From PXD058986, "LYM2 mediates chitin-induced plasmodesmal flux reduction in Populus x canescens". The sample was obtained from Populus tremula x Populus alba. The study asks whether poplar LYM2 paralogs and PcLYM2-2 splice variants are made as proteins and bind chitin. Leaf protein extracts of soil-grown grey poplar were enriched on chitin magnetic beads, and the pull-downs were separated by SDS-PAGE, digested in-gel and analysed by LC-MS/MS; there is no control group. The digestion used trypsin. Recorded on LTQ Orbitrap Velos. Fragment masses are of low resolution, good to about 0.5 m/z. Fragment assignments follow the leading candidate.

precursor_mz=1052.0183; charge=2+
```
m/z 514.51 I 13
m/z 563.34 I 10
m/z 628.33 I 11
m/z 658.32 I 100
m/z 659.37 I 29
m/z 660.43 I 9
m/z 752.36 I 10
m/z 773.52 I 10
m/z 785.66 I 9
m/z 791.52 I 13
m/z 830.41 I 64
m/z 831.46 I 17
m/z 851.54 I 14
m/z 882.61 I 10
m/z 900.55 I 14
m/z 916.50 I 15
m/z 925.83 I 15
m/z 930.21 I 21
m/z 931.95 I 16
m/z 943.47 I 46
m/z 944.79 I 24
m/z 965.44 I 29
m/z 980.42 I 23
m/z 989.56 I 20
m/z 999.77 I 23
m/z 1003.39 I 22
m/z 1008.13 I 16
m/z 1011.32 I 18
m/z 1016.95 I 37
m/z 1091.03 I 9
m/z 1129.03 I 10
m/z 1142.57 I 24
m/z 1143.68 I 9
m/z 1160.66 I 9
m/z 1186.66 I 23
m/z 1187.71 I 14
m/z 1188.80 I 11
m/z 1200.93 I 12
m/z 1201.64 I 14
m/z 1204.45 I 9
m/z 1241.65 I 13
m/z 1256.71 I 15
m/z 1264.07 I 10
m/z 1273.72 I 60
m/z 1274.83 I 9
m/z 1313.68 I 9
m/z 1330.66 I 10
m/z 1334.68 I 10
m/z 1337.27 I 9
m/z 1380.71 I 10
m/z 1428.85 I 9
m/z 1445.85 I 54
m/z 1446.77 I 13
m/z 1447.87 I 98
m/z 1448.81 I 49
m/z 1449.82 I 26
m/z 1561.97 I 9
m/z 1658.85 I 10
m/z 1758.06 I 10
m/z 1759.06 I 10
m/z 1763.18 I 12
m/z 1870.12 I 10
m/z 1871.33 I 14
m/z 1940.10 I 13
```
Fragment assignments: 658.32 -> y6, 773.52 -> y7 +D, 943.47 -> y9 +LG, 1186.66 -> y11 +NE, 1273.72 -> y12 +S, 1447.87 -> y13 +C[Propionamide], 1160.66 -> b10, 1330.66 -> b12 +LG, 1445.85 -> b13 +D, 1870.12 -> b17, 900.55 -> b8-NH3, 1142.57 -> b10-H2O, 1313.68 -> b12-NH3, 1940.10 -> b18-NH3, 628.33 -> a6 or y12-H2O^2, 830.41 -> y8 or b7, 1256.71 -> b11-NH3 or y12-NH3, 659.37 -> y6+i, 1143.68 -> b10-H2O+i, 1187.71 -> y11+i, 1274.83 -> y12+i, 1446.77 -> b13+i, 1448.81 -> y13+i
Shortlist:
#1 VQLDSIC[Propionamide]SNELGDPDVISK, probability 0.35
#2 VQLDSLC[Propionamide]SNELGDPDVISK, probability 0.35
#3 none of these, probability 0.30
The sequence fits with Ile and with Leu.